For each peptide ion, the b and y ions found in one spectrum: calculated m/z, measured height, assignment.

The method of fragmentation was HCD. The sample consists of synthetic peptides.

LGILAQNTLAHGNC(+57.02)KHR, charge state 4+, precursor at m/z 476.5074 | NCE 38
> 171.113 / 39 b2
> 175.119 / 80 y1
> 284.197 / 30 b3
> 312.178 / 29 y2
> 386.188 / 8 y6++
> 440.273 / 6 y3
> 454.717 / 65 y7++
> 490.236 / 30 y8++
> 546.778 / 20 y9++
> 597.301 / 13 y10++
> 597.313 / 13 y16+++
> 600.303 / 10 y4
> 654.323 / 16 y11++
> 714.346 / 21 y5
> 718.352 / 7 y12++
> 753.871 / 22 y13++
> 771.368 / 100 y6
> 908.427 / 60 y7
> 979.464 / 48 y8
> 1092.548 / 11 y9
> 1193.596 / 5 y10
> 1307.639 / 5 y11

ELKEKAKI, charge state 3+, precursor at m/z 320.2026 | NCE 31
> 132.102 / 63 y1
> 260.197 / 100 y2
> 294.689 / 5 y5++
> 331.234 / 89 y3
> 358.737 / 37 y6++
> 371.229 / 17 b3
> 414.253 / 79 b7++
> 415.279 / 11 y7++
> 459.329 / 34 y4
> 500.271 / 6 b4
> 588.372 / 48 y5
> 716.466 / 22 y6

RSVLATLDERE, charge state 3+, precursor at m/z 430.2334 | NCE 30
> 148.060 / 3 y1
> 228.650 / 1 b4++
> 244.140 / 2 b2
> 264.169 / 1 b5++
> 274.619 / 1 y4++
> 304.162 / 13 y2
> 314.692 / 2 b6++
> 331.161 / 4 y5++
> 343.209 / 38 b3
> 381.685 / 1 y6++
> 433.204 / 62 y3
> 456.293 / 53 b4
> 527.330 / 57 b5
> 548.231 / 100 y4
> 571.320 / 1 b10++
> 628.378 / 29 b6
> 661.315 / 30 y5
> 741.462 / 1 b7
> 762.363 / 16 y6
> 833.400 / 6 y7
> 856.489 / 1 b8

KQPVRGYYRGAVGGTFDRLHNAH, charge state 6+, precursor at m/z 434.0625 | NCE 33
> 156.077 / 100 y1
> 227.114 / 14 y2
> 239.611 / 2 y4++
> 249.805 / 3 y6+++
> 257.161 / 3 b2
> 288.147 / 1 y7+++
> 331.515 / 2 b8+++
> 337.170 / 10 y8+++
> 341.157 / 12 y3
> 370.853 / 3 y9+++
> 374.204 / 9 y6++
> 383.549 / 1 b9+++
> 389.860 / 1 y10+++
> 402.556 / 2 b10+++
> 408.867 / 1 y11+++
> 426.235 / 8 b11+++
> 431.718 / 26 y7++
> 459.258 / 3 b12+++
> 478.216 / 3 y4
> 478.265 / 3 b13+++
> 497.272 / 10 b14+++
> 505.252 / 31 y8++
> 555.776 / 4 y9++
> 574.820 / 6 b9++
> 584.286 / 3 y10++
> 591.300 / 2 y5
> 603.331 / 13 b10++
> 612.797 / 4 y11++
> 618.320 / 7 b17+++
> 638.849 / 2 b11++
> 664.326 / 5 y18+++
> 670.354 / 1 b18+++
> 745.405 / 3 b14++

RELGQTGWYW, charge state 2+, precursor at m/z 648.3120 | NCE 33
> 205.097 / 54 y1
> 286.151 / 3 b2
> 343.185 / 1 b6++
> 368.160 / 47 y2
> 399.235 / 3 b3
> 456.257 / 3 b4
> 464.735 / 5 b8++
> 546.267 / 3 b9++
> 554.240 / 1 y3
> 584.315 / 15 b5
> 685.363 / 11 b6
> 742.384 / 54 b7
> 928.464 / 100 b8
> 1091.527 / 54 b9

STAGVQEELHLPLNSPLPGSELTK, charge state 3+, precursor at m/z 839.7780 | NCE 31
> 147.113 / 10 y1
> 189.087 / 22 b2
> 248.160 / 7 y2
> 260.124 / 4 b3
> 317.146 / 25 b4
> 361.245 / 8 y3
> 366.200 / 15 y7++
> 416.214 / 14 b5
> 422.742 / 2 y8++
> 471.269 / 8 y9++
> 490.287 / 2 y4
> 514.785 / 3 y10++
> 526.754 / 8 b10++
> 544.273 / 6 b6
> 577.319 / 4 y5
> 583.296 / 4 b11++
> 634.341 / 8 y6
> 676.875 / 10 y13++
> 731.393 / 100 y7
> 745.386 / 4 b14++
> 788.902 / 5 b15++
> 844.477 / 7 y8
> 858.488 / 3 y16++
> 923.009 / 3 y17++
> 941.530 / 41 y9
> 987.531 / 9 y18++
> 1028.562 / 14 y10
> 1051.560 / 13 y19++
> 1101.094 / 4 y20++
> 1129.605 / 12 y21++
> 1142.605 / 16 y11
> 1165.124 / 9 y22++
> 1165.585 / 20 b11
> 1352.742 / 30 y13
> 1465.826 / 6 y14

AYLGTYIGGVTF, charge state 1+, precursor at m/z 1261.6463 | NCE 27
> 235.108 / 10 b2
> 267.134 / 18 y2
> 348.192 / 17 b3
> 405.213 / 16 b4
> 480.245 / 8 y5
> 506.261 / 43 b5
> 593.329 / 38 y6
> 669.324 / 100 b6
> 756.393 / 22 y7
> 782.408 / 51 b7
> 839.430 / 20 b8
> 857.440 / 3 y8
> 896.451 / 41 b9
> 914.462 / 7 y9
> 995.520 / 42 b10
> 1027.546 / 10 y10
> 1096.567 / 20 b11

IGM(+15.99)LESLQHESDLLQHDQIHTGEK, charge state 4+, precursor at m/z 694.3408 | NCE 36
> 147.113 / 54 y1
> 171.113 / 51 b2
> 318.148 / 68 b3
> 333.177 / 26 y3
> 434.225 / 91 y4
> 532.760 / 86 y9++
> 571.283 / 73 y5
> 653.331 / 19 y11++
> 709.873 / 15 y12++
> 810.902 / 27 y14++
> 812.426 / 27 y7
> 927.453 / 77 y8
> 943.953 / 81 y16++
> 1064.512 / 100 y9
> 1064.525 / 100 y18++
> 1108.041 / 26 y19++
> 1192.571 / 16 y10

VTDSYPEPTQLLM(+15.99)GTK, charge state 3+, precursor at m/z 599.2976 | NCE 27
> 147.113 / 8 y1
> 201.123 / 100 b2
> 316.150 / 11 b3
> 403.182 / 9 b4
> 452.217 / 7 y4
> 502.776 / 34 y9++
> 565.301 / 22 y5
> 566.246 / 49 b5
> 615.824 / 24 y11++
> 663.298 / 10 b6
> 678.385 / 14 y6
> 697.355 / 5 y12++
> 792.341 / 18 b7
> 806.444 / 12 y7
> 848.909 / 6 y15++
> 907.492 / 15 y8
> 1004.544 / 23 y9
> 1118.500 / 7 b10
> 1230.640 / 8 y11

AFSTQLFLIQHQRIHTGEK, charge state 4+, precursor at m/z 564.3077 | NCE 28
> 147.113 / 12 y1
> 219.113 / 27 b2
> 306.145 / 6 b3
> 487.276 / 7 y12+++
> 536.299 / 17 y13+++
> 553.297 / 14 y9++
> 573.993 / 12 y14+++
> 616.680 / 15 y15+++
> 617.326 / 25 y10++
> 648.335 / 8 b6
> 650.362 / 29 y16+++
> 660.359 / 7 b17+++
> 673.868 / 41 y11++
> 679.373 / 97 y17+++
> 728.396 / 6 y18+++
> 730.410 / 66 y12++
> 803.944 / 100 y13++
> 860.486 / 60 y14++
> 924.516 / 35 y15++

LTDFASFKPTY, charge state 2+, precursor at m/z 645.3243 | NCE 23
> 182.081 / 28 y1
> 215.139 / 78 b2
> 283.129 / 9 y2
> 330.166 / 55 b3
> 380.182 / 72 y3
> 455.737 / 1 b8++
> 477.234 / 27 b4
> 480.745 / 3 y8++
> 504.263 / 2 b9++
> 508.277 / 35 y4
> 538.258 / 6 y9++
> 548.271 / 44 b5
> 554.787 / 6 b10++
> 588.782 / 11 y10++
> 635.304 / 12 b6
> 655.345 / 35 y5
> 742.377 / 100 y6
> 782.372 / 14 b7
> 813.414 / 81 y7
> 910.467 / 15 b8
> 960.483 / 33 y8
> 1007.520 / 2 b9
> 1075.510 / 77 y9
> 1108.567 / 15 b10
> 1176.557 / 16 y10

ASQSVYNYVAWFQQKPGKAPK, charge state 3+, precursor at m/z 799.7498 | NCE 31
> 147.113 / 7 y1
> 159.076 / 12 b2
> 244.166 / 32 y2
> 287.135 / 9 b3
> 315.203 / 17 y3
> 374.167 / 19 b4
> 473.235 / 5 b5
> 564.830 / 4 y10++
> 597.372 / 41 y6
> 657.870 / 14 y11++
> 693.388 / 32 y12++
> 725.467 / 10 y7
> 742.922 / 30 y13++
> 824.454 / 28 y14++
> 853.525 / 10 y8
> 881.475 / 38 y15++
> 963.007 / 100 y16++
> 981.584 / 13 y9
> 1012.541 / 22 y17++
> 1056.057 / 49 y18++
> 1120.087 / 5 y19++
> 1128.652 / 23 y10
> 1314.732 / 19 y11
> 1385.769 / 23 y12
> 1484.837 / 8 y13

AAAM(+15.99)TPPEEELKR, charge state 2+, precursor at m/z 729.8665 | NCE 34
> 143.081 / 10 b2
> 175.119 / 12 y1
> 214.119 / 19 b3
> 303.214 / 3 y2
> 361.154 / 7 b4
> 416.298 / 4 y3
> 450.743 / 10 y7++
> 462.202 / 3 b5
> 499.269 / 37 y8++
> 545.341 / 6 y4
> 549.793 / 1 y9++
> 658.829 / 1 y11++
> 674.383 / 7 y5
> 803.426 / 5 y6
> 900.479 / 33 y7
> 997.531 / 100 y8
> 1098.579 / 23 y9
> 1245.614 / 1 y10

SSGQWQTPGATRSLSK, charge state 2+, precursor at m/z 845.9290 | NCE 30
> 147.113 / 6 y1
> 234.145 / 14 y2
> 360.151 / 16 b4
> 546.231 / 21 b5
> 666.357 / 12 y12++
> 674.289 / 6 b6
> 730.386 / 4 y13++
> 758.897 / 13 y14++
> 775.337 / 15 b7
> 916.521 / 100 y9
> 1017.569 / 48 y10
> 1145.627 / 26 y11
> 1331.707 / 16 y12
> 1457.713 / 4 b14